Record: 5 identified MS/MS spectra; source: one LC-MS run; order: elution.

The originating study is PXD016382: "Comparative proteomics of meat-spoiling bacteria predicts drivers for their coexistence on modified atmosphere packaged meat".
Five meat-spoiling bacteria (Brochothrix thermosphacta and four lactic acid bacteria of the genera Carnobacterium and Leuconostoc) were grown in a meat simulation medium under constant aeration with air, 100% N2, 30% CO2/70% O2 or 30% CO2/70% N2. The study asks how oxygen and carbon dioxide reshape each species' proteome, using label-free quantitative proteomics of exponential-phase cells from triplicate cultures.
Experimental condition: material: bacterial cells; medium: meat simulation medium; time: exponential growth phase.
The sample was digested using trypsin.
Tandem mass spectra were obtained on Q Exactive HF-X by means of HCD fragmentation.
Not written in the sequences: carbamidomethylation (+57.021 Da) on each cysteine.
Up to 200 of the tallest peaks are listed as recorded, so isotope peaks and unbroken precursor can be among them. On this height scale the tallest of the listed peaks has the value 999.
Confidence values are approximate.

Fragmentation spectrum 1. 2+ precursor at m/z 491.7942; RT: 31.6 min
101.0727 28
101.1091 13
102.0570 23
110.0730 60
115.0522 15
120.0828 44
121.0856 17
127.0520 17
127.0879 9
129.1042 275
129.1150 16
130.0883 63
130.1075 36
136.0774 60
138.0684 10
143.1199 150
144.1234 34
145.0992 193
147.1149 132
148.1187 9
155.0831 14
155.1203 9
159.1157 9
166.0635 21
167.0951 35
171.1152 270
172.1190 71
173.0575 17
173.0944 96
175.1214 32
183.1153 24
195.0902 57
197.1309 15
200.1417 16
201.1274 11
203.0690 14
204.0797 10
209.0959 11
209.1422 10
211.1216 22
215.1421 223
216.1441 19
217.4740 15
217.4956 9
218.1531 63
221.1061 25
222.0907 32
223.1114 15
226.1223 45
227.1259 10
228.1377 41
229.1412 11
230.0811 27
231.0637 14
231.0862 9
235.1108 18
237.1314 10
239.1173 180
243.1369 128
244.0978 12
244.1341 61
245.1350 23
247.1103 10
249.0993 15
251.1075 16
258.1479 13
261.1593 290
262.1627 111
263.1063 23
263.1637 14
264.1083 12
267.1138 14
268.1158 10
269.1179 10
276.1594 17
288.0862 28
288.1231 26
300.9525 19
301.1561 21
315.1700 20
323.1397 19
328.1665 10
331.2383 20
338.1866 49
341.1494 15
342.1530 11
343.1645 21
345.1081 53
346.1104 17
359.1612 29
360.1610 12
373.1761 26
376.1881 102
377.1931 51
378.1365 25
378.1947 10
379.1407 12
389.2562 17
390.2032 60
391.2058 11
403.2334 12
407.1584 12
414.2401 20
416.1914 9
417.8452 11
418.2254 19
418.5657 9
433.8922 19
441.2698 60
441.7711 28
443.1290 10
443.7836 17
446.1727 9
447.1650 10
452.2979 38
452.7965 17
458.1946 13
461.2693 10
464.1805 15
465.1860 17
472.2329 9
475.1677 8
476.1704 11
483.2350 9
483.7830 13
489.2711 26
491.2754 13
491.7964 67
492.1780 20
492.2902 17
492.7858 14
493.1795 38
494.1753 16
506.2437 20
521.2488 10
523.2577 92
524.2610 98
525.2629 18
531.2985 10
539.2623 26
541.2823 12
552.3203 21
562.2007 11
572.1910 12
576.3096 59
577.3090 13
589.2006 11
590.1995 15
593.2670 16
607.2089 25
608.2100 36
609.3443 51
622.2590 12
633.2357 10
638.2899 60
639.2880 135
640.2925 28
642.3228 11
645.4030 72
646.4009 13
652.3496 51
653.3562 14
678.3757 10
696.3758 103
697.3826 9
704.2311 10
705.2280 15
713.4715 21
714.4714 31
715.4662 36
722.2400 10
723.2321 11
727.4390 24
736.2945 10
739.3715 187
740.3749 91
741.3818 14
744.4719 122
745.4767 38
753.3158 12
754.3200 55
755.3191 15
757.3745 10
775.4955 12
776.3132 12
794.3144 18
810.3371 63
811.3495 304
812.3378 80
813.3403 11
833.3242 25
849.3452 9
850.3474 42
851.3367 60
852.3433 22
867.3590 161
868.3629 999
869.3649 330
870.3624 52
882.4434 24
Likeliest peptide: THVSNILAK (confidence 90%)
Formula: C43H75N13O13 | Monoisotopic mass: 981.5607 Da | Residues the ladder does not order: S4-N5
Peaks accounted for:
y(1): 147.1149
y(2): 218.1531
y(3): 331.2383
y(6): 645.4030
y(7): 744.4719
y(8)++: 441.2698
b(2): 239.1173
b(3): 338.1866
b(5): 539.2623
b(6): 652.3496
y(1)-H2O: 129.1042
y(1)-NH3: 130.0883
y(2)-H2O: 200.1417
y(2)-NH3: 201.1274
y(7)-NH3: 727.4390
b(2)-H2O: 221.1061
b(5)-H2O: 521.2488
a(2): 211.1216
parent++: 491.7964
imm. K: 101.1091
imm. H: 110.0730
y(1)-H2O isotope: 130.1075
y(1) isotope: 148.1187
y(8)++ isotope: 441.7711
y(6) isotope: 646.4009
b(6) isotope: 653.3562
y(7) isotope: 745.4767
Another precursor seems to contribute: LGGDDFDNK, 2+, precursor 490.73. Ions: b(2) 171.1152, b(3) 228.1377, y(2) 261.1593, b(4) 343.1645, y(3) 376.1881, b(5) 458.1946, y(4) 523.2577, y(5) 638.2899, y(6) 753.3158, y(7) 810.3371, y(8) 867.3590

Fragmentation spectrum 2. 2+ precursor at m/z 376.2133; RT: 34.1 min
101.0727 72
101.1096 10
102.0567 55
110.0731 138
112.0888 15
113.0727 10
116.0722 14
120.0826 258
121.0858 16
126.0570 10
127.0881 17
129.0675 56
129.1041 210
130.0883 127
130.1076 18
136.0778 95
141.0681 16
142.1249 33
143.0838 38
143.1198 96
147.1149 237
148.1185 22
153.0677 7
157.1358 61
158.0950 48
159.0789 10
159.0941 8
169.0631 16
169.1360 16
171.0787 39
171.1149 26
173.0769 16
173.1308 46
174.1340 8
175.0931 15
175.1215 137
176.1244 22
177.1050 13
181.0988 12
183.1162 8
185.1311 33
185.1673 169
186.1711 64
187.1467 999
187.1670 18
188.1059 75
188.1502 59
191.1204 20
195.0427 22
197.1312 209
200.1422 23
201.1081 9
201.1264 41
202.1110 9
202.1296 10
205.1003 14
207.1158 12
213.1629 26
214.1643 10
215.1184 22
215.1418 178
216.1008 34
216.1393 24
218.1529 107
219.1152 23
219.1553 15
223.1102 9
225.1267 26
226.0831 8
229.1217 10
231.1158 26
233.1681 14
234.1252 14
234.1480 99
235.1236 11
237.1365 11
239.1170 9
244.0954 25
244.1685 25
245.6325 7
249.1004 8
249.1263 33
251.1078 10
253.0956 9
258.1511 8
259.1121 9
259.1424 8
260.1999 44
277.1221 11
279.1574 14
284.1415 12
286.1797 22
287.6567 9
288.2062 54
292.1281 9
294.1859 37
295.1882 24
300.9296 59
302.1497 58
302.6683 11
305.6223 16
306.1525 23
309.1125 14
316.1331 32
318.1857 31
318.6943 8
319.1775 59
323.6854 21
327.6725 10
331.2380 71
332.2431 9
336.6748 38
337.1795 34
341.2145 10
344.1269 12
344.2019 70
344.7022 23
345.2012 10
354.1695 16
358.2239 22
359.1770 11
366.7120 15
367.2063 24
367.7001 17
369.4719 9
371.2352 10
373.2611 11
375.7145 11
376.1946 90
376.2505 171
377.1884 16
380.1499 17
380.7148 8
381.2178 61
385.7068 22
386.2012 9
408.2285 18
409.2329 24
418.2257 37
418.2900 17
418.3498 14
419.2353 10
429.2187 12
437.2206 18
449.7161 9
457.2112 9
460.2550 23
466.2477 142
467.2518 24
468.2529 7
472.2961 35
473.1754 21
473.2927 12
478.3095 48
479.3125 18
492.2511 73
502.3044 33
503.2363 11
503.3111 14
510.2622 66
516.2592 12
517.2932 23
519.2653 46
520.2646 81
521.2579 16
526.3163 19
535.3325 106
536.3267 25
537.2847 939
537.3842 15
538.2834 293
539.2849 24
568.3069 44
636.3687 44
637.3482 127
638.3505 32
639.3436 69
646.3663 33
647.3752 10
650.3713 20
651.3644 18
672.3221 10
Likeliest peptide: TIAFSGR (confidence 99%)
Formula: C33H54N10O10 | Monoisotopic mass: 750.4024 Da | Residues the ladder does not order: S5-G6
Peaks accounted for:
y(1): 175.1215
y(3): 319.1775
y(4): 466.2477
y(5): 537.2847
y(6): 650.3713
b(2): 215.1418
b(3): 286.1797
y(1)-NH3: 158.0950
y(2)-NH3: 215.1184
y(3)-NH3: 302.1497
y(5)-NH3: 520.2646
b(2)-H2O: 197.1312
a(2): 187.1467
parent-H2O++: 367.2063
parent-NH3++: 367.7001
internal IA-CO: 157.1358
internal IA: 185.1311
internal AF-CO: 191.1204
internal AF: 219.1152
internal IAFS: 419.2353
imm. R-NH3: 112.0888
imm. F: 120.0826
imm. F isotope: 121.0858
y(1) isotope: 176.1244
a(2) isotope: 188.1502
y(4) isotope: 467.2518
y(4) 2nd isotope: 468.2529
y(5) isotope: 538.2834
y(5) 2nd isotope: 539.2849

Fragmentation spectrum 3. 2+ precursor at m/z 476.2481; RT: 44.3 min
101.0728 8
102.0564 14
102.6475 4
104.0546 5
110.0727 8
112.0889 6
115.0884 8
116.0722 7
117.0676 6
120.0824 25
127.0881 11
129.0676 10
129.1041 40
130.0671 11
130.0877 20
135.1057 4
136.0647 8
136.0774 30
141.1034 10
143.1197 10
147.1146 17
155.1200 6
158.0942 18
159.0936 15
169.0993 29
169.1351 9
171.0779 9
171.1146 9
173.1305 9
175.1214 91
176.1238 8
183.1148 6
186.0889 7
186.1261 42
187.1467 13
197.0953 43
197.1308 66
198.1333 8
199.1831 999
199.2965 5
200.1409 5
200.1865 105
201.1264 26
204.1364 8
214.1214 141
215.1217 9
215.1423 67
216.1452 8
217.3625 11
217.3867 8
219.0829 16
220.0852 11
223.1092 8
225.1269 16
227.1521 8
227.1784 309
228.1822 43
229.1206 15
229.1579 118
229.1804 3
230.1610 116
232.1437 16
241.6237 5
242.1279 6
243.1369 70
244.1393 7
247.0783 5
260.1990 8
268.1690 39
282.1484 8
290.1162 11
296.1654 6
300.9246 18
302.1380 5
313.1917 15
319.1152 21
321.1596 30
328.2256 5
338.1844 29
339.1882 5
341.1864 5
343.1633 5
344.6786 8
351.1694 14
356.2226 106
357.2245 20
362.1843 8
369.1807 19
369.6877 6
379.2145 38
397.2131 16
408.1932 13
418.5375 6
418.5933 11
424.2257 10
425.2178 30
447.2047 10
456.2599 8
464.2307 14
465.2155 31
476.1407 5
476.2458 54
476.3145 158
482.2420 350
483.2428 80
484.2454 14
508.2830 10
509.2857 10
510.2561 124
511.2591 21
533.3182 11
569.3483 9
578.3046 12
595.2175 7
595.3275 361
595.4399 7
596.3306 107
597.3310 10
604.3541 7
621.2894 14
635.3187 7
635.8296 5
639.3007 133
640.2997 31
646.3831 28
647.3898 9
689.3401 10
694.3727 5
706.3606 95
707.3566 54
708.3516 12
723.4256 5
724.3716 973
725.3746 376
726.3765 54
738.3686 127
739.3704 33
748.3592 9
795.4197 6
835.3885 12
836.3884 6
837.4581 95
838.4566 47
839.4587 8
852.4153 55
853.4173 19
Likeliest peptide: VNVEMFGR (confidence 99%)
Formula: C41H66N12O12S | Monoisotopic mass: 950.4644 Da | Protein's organism: Carnobacterium maltaromaticum | Residues the ladder does not order: none
Peaks accounted for:
y(1): 175.1214
y(2): 232.1437
y(3): 379.2145
y(4): 510.2561
y(5): 639.3007
y(6): 738.3686
y(6)++: 369.6877
y(7): 852.4153
b(2): 214.1214
b(3): 313.1917
y(1)-NH3: 158.0942
y(3)-NH3: 362.1843
y(5)-H2O: 621.2894
y(7)-NH3: 835.3885
b(2)-NH3: 197.0953
b(3)-NH3: 296.1654
b(4)-H2O: 424.2257
a(2): 186.1261
parent++: 476.2458
imm. E: 102.0564
imm. M: 104.0546
imm. R-NH3: 112.0889
imm. F: 120.0824
y(1) isotope: 176.1238
y(4) isotope: 511.2591
y(5) isotope: 640.2997
y(6) isotope: 739.3704
y(7)-NH3 isotope: 836.3884
y(7) isotope: 853.4173
Another precursor seems to contribute: LIEIGSYR, 2+, precursor 475.78. Ions: b(2) 227.1784, y(2) 338.1844, b(3) 356.2226, y(3) 425.2178, y(4) 482.2420, y(5) 595.3275, y(6) 724.3716, y(7) 837.4581

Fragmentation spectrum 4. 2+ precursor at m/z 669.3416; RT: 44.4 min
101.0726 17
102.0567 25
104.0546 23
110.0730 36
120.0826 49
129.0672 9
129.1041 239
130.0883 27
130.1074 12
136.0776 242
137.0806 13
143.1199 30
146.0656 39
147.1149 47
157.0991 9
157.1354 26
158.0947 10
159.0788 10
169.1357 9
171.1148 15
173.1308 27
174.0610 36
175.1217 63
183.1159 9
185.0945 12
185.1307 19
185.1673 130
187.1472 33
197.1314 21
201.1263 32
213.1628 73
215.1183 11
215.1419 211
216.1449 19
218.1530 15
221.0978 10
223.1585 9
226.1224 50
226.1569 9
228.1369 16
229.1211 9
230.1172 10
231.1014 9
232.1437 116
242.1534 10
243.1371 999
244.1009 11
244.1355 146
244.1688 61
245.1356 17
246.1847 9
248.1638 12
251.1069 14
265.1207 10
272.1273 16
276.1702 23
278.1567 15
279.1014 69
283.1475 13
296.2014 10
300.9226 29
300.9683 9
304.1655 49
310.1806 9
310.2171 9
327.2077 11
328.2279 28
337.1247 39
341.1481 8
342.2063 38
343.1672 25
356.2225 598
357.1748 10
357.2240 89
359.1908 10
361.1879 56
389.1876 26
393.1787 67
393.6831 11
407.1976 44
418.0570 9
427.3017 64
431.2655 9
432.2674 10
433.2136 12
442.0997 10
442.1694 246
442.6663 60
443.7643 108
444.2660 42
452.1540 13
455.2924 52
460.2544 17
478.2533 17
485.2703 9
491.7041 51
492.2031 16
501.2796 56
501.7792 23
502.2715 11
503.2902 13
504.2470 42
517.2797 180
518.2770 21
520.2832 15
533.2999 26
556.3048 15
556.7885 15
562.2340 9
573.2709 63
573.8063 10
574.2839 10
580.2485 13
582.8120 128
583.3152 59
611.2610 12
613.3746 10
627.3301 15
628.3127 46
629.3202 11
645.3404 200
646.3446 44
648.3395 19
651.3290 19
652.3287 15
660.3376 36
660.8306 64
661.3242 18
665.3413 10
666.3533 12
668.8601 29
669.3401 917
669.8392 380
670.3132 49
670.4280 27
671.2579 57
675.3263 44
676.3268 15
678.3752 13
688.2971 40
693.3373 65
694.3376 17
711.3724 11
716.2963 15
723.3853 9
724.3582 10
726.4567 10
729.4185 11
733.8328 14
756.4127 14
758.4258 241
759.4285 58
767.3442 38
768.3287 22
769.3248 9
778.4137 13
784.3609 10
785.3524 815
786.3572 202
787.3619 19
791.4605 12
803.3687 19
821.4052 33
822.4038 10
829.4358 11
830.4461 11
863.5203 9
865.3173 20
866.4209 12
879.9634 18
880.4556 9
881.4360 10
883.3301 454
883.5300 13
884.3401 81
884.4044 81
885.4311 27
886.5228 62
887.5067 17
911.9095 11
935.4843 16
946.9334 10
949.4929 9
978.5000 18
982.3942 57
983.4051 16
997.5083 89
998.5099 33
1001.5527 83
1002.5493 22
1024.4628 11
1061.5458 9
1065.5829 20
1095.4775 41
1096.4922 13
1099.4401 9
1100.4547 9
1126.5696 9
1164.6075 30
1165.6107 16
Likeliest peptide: [+42.0106]-MYDKLQGVEGR (confidence 99%)
Formula: C57H92N16O19S | Monoisotopic mass: 1336.6445 Da | Protein's organism: Carnobacterium maltaromaticum | Residues the ladder does not order: none
Peaks accounted for:
y(1): 175.1217
y(2): 232.1437
y(3): 361.1879
y(4): 460.2544
y(5): 517.2797
y(6): 645.3404
y(7): 758.4258
y(8): 886.5228
y(8)++: 443.7643
y(9): 1001.5527
y(9)++: 501.2796
y(10): 1164.6075
y(10)++: 582.8120
b(1): 174.0610
b(2): 337.1247
b(3): 452.1540
b(4): 580.2485
b(5): 693.3373
b(6): 821.4052
y(1)-NH3: 158.0947
y(2)-NH3: 215.1183
y(6)-H2O: 627.3301
y(6)-NH3: 628.3127
y(10)-H2O++: 573.8063
b(5)-H2O: 675.3263
b(10)-H2O++: 573.2709
a(1): 146.0656
a(5): 665.3413
parent-H2O++: 660.3376
parent-NH3++: 660.8306
parent++: 669.3401
internal GVEG: 343.1672
internal YDK: 407.1976
internal YDKL: 520.2832
imm. Q: 101.0726
imm. E: 102.0567
imm. M: 104.0546
imm. Y: 136.0776
imm. Y isotope: 137.0806
y(8)++ isotope: 444.2660
y(9)++ isotope: 501.7792
y(10)++ isotope: 583.3152
y(6)-NH3 isotope: 629.3202
y(6) isotope: 646.3446
parent++ isotope: 669.8392
b(5)-H2O isotope: 676.3268
b(5) isotope: 694.3376
y(7) isotope: 759.4285
b(6) isotope: 822.4038
y(9) isotope: 1002.5493
y(10) isotope: 1165.6107

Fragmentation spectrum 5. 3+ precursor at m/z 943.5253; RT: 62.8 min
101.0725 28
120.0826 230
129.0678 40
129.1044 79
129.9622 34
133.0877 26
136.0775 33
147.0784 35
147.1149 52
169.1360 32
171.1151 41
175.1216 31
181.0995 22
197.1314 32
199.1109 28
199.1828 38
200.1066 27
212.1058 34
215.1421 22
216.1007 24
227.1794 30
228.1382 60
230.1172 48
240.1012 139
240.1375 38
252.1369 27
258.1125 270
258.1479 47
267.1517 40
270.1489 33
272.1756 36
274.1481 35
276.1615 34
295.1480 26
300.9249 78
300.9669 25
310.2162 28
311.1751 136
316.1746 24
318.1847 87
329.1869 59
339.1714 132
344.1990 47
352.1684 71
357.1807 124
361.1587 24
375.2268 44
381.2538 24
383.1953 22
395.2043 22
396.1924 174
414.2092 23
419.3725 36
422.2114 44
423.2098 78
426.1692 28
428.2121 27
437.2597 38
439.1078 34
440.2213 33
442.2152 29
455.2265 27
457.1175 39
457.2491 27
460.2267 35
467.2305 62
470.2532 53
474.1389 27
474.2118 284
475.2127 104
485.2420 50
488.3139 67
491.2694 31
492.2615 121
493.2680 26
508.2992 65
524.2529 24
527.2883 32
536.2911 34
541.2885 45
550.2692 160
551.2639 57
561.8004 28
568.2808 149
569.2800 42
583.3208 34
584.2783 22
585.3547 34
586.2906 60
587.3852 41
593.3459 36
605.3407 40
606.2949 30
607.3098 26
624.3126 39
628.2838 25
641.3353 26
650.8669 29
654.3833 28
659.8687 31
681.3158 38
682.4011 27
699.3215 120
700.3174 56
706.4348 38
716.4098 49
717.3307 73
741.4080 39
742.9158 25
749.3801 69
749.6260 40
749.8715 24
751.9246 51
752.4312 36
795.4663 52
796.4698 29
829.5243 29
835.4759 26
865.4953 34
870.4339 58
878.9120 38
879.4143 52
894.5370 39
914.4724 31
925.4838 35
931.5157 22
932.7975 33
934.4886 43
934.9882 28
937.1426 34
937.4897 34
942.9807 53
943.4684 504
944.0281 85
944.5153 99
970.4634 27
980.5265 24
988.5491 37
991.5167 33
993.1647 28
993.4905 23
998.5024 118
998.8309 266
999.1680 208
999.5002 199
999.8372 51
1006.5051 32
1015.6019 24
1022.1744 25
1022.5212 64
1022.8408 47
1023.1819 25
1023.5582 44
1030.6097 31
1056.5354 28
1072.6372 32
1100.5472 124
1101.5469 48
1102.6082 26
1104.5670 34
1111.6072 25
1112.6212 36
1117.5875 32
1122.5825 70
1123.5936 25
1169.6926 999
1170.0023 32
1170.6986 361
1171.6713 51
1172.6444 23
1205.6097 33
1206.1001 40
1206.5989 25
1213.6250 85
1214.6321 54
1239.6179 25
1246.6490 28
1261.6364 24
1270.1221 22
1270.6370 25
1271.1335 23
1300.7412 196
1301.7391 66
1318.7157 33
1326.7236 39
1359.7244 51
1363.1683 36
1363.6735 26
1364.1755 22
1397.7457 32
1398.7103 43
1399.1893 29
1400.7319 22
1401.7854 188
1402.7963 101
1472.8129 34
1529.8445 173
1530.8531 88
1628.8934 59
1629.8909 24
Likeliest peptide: HGTIALIEEGTPVIAIITEESIAGHTR (confidence 90%)
Formula: C124H206N34O41 | Monoisotopic mass: 2827.5080 Da | Protein's organism: Carnobacterium maltaromaticum | Residues the ladder does not order: H1-L6, E9-T11, P12-V13, T18-E20, G24-T26
Peaks accounted for:
y(1): 175.1216
y(4): 470.2532
y(5): 541.2885
y(6): 654.3833
y(7): 741.4080
y(10): 1100.5472
y(11): 1213.6250
y(11)++: 607.3098
y(12): 1326.7236
y(13): 1397.7457
b(6): 593.3459
b(7): 706.4348
b(8): 835.4759
b(11): 1122.5825
b(11)++: 561.8004
b(13): 1318.7157
b(13)++: 659.8687
b(14)++: 716.4098
b(15)++: 751.9246
y(19)-H2O++: 988.5491
b(11)-H2O: 1104.5670
b(13)-H2O++: 650.8669
b(15)-H2O++: 742.9158
b(15)++ isotope: 752.4312
y(10) isotope: 1101.5469
b(11) isotope: 1123.5936
y(11) isotope: 1214.6321